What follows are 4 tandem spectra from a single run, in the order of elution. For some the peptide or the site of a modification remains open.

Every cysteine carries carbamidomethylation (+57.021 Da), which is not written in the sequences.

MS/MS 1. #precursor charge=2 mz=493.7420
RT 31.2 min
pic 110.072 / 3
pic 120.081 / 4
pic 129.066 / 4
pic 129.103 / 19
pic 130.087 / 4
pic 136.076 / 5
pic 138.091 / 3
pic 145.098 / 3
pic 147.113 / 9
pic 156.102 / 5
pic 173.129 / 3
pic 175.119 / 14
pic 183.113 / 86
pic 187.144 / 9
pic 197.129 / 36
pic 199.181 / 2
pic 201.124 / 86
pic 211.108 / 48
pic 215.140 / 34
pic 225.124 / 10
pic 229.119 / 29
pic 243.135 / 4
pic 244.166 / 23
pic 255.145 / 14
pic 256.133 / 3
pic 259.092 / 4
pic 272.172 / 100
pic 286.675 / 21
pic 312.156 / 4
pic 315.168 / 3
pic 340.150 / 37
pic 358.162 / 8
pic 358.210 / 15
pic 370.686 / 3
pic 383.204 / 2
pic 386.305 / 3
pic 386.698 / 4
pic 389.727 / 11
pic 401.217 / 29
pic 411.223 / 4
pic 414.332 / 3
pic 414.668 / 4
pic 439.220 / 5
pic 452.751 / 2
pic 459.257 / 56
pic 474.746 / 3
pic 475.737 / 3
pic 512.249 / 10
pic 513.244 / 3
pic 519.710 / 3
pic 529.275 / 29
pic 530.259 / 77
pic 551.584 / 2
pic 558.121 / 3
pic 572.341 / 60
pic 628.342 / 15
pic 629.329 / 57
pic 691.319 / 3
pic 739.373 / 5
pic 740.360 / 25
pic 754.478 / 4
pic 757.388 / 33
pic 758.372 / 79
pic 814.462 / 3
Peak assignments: 175.12 y1 +R; 272.17 y2 +P; 401.22 y3 +E; 530.26 y4 +Q(+0.98); 629.33 y5 +V; 315.17 y5²⁺; 758.37 y6 +E; 229.12 b2 +EV; 358.16 b3 +E; 255.15 y2-NH3; 383.20 y3-H2O; 512.25 y4-H2O; 740.36 y6-H2O; 370.69 y6-H2O²⁺; 211.11 b2-H2O; 340.15 b3-H2O; 439.22 b4-H2O; 201.12 a2; 259.09 Q(+0.98)E internal
Peptide call: EVEVQ(+0.98)EPR, probability 0.90
Molecular formula: C41H67N11O17
Backbone bonds with an ion: 6 of 7

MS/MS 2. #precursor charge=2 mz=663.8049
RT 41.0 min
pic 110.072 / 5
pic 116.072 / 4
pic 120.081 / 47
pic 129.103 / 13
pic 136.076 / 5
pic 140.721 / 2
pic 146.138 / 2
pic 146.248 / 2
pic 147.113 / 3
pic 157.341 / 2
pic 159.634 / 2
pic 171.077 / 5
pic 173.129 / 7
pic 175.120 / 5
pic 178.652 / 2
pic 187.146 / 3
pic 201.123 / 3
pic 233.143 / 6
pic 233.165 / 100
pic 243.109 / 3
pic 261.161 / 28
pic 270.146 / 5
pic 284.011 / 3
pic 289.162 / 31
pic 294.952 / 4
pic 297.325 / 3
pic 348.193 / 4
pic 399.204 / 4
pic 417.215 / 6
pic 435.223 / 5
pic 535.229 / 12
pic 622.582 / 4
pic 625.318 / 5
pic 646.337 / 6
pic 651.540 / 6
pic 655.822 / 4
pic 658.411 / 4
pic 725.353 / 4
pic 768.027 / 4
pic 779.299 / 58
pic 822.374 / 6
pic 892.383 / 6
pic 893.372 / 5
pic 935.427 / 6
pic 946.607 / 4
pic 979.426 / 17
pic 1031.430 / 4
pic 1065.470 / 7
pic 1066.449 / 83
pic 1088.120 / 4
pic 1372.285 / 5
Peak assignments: 175.12 y1 +R; 289.16 y2 +N; 535.23 y4 +MD; 779.30 y6 +N(+0.98)E; 892.38 y7 +L; 979.43 y8 +S; 1066.45 y9 +S; 261.16 b2 +FI; 348.19 b3 +S; 435.22 b4 +S; 417.22 b4-H2O; 233.17 a2; 173.13 IS-CO internal; 201.12 IS internal; 120.08 F immonium
Peptide call: FISSLN(+0.98)EMDNR, probability 0.99
Molecular formula: C55H87N15O21S
Backbone bonds with an ion: 7 of 10

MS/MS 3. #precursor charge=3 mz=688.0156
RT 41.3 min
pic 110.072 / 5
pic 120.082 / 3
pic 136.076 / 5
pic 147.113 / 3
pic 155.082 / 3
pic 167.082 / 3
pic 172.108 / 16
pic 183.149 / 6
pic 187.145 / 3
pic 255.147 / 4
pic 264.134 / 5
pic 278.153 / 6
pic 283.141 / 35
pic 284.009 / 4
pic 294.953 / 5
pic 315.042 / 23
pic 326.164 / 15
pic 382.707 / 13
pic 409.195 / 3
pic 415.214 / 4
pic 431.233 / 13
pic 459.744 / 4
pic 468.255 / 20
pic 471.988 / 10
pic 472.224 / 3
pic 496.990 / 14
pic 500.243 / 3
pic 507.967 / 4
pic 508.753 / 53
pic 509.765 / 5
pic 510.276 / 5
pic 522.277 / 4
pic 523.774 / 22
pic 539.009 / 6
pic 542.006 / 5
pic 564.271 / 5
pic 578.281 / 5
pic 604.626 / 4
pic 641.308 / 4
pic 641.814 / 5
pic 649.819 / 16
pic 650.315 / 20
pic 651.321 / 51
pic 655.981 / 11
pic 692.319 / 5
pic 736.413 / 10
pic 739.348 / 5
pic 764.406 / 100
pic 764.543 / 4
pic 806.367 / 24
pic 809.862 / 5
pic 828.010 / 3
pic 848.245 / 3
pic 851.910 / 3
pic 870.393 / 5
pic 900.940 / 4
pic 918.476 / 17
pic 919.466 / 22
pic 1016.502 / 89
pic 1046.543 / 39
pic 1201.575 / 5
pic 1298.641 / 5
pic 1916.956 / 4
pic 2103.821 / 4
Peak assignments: 147.11 y1 +K; 278.15 y2 +M; 415.21 y3 +H; 578.28 y4 +Y; 692.32 y5 +N; 806.37 y6 +N; 1016.50 y8 +PL; 508.75 y8²⁺; 1201.58 y10 +GQ; 1298.64 y11 +P; 649.82 y11²⁺; 409.20 b3 +DRH; 522.28 b4 +L; 651.32 b5 +E; 326.16 b5²⁺; 764.41 b6 +L; 382.71 b6²⁺; 431.23 b7²⁺ +P; 918.48 b8 +G; 459.74 b8²⁺; 1046.54 b9 +Q; 523.77 b9²⁺; 500.24 y8-NH3²⁺; 564.27 y9-NH3²⁺; 641.31 y11-NH3²⁺; 736.41 a6; 155.08 PG internal; 283.14 PGQ internal; 739.35 PLNNYH internal; 110.07 H immonium; 136.08 Y immonium; 641.81 y11-NH3²⁺ 13C
Peptide call: DRHLELPGQPLNNYHMK, probability 0.99
Molecular formula: C90H140N28O26S
Backbone bonds with an ion: 13 of 16

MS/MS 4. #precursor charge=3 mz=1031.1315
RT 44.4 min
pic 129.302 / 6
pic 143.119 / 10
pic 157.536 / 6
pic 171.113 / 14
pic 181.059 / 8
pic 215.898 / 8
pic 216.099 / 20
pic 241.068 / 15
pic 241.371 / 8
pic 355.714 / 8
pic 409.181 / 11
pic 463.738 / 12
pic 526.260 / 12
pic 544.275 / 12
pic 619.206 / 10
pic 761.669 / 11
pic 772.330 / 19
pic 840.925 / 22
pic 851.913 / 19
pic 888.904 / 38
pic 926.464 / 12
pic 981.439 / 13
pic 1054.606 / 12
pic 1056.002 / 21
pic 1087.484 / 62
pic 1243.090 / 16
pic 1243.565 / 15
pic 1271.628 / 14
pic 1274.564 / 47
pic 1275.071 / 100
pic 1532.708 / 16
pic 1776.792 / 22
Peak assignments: 926.46 y8; 463.74 y8²⁺; 1532.71 y14; 1776.79 y16 +PM(+15.99); 888.90 y16²⁺; 981.44 y18²⁺ +GQ; 1087.48 y20²⁺ +PD; 1274.56 y23²⁺ +PYN; 171.11 b2 +AV; 544.28 b6; 526.26 b6-H2O; 143.12 a2; 216.10 SQ internal; 1275.07 y23²⁺ 13C
Peptide call: AVSQGTPYNPDGQPM(+15.99)GGFVMDGQQHMGIR, probability 0.75; alternatively AVSQGTPYNPDGQPMGGFVM(+15.99)DGQQHMGIR, probability 0.15

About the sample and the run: The sample was obtained from Homo sapiens. The peptides result from digestion with trypsin. MS2 fragmentation method: HCD.